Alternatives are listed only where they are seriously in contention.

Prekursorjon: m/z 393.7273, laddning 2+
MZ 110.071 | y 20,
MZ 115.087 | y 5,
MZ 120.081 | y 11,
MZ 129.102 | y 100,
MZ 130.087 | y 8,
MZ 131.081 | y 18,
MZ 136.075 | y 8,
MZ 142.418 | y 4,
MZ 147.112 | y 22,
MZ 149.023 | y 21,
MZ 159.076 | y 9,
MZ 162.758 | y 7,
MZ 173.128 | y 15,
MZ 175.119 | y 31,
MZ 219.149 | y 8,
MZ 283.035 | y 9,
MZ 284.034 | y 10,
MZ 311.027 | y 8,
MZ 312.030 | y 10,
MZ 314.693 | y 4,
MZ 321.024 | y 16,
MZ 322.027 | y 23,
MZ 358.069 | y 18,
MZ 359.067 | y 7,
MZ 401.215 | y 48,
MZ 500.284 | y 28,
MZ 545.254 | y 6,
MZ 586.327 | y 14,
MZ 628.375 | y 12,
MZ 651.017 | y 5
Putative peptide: SAKVPER
Confidence: 0.95
Mods: none | Molecular formula: C33H59N11O11 | Calculated mass: 785.4396 Da | Precursor error: +0.6 ppm | Explained intensity: 30% | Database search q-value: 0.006 | From protein: Nucleolar and coiled-body phosphoprotein 1 (NOLC1, Q14978) | Species: Homo sapiens | Observed mass: 785.440 Da
Peak identities: 131.081 (a_2), 159.076 (b_2), 175.119 (y_1), 314.693 (y_5 2+), 401.215 (y_3), 500.284 (y_4), 628.375 (y_5)

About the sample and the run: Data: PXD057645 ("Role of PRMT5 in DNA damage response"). The sample derives from Homo sapiens. The study examines PRMT5, a symmetric arginine dimethyltransferase, and its interacting nuclear and mitochondrial proteins in human cells, and evaluates arginine methylation of these partners. Recorded for this sample: treatment: untreated. enzyme=trypsin. The fragmentation method was HCD, and the measurements were made on Orbitrap Exploris 240.